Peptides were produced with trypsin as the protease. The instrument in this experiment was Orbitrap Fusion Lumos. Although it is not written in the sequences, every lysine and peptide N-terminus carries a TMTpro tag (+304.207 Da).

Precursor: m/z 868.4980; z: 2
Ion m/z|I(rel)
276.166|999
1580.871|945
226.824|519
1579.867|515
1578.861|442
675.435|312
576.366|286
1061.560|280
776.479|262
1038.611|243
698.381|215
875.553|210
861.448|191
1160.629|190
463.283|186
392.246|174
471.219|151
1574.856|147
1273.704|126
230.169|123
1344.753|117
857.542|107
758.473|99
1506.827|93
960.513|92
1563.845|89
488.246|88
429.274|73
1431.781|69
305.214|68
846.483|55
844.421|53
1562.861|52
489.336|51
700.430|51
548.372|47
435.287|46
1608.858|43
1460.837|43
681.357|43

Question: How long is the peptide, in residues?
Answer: It contains 13 residues.

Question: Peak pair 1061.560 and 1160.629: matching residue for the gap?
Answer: The separation is 99.069, consistent with valine (V) at residue mass 99.068.

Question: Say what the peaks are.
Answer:
mz,ion
276.17,y2
305.21,cleaved tag
392.25,b1
435.29,a2
463.28,b2
471.22,y4-NH3
488.25,y4
548.37,a3
576.37,b3
675.44,b4
681.36,y6-NH3
698.38,y6
758.47,b5-H2O
776.48,b5
844.42,y7-NH3
857.54,b6-H2O
861.45,y7
875.55,b6
960.51,y8
1038.61,b7
1061.56,y9
1160.63,y10
1273.70,y11
1344.75,y12
1460.84,b11

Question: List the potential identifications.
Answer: {"SALVTVYPLPDTR": 0.99}